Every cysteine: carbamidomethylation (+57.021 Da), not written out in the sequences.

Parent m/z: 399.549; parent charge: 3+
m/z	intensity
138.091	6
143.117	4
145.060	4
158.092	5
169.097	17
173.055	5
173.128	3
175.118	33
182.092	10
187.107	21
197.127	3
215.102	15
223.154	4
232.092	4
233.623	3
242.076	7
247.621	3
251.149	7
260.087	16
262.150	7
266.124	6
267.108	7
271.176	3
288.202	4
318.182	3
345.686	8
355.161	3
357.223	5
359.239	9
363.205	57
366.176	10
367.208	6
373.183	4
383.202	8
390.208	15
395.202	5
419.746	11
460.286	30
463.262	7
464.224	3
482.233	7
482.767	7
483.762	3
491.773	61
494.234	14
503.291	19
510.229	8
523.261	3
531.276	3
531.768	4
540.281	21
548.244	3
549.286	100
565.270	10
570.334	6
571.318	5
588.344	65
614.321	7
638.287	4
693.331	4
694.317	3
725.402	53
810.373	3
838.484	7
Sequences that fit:
* VDGSLHQTAIR: very high
Mods: none
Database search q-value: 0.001
Stretches of unproven order: none
Assigned peaks: 549.29 y10++; 588.34 y5; 491.77 y9++; 363.21 y6++; 725.40 y6; 175.12 y1; 460.29 y4; 540.28 y10-H2O++; 187.11 a2; 260.09 internal DGS; 215.10 b2; 419.75 y7++; 359.24 y3; 463.26 y8++; 482.77 y9-H2O++; 251.15 internal LH; 838.48 y7; 242.08 internal DGS-H2O; 266.12 internal HQ; 570.33 y5-H2O; 158.09 y1-NH3; 571.32 y5-NH3; 173.06 internal DG; 395.20 internal GSLH; 223.15 internal LH-CO; 145.06 internal GS; 288.20 y2; 271.18 y2-NH3

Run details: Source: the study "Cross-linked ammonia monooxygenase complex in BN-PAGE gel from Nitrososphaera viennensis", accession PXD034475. The analysed material came from Nitrososphaera viennensis EN76. Experimental condition: strain: EN76; material: membrane protein complex (ammonia monooxygenase band); treatment: DSSO cross-linking; medium: freshwater medium with ammonium chloride and pyruvate, continuous culture; extract: DDM membrane extract, BN-PAGE band 7. Proteins were proteolysed with trypsin. How were the spectra acquired? On Q Exactive HF, using HCD.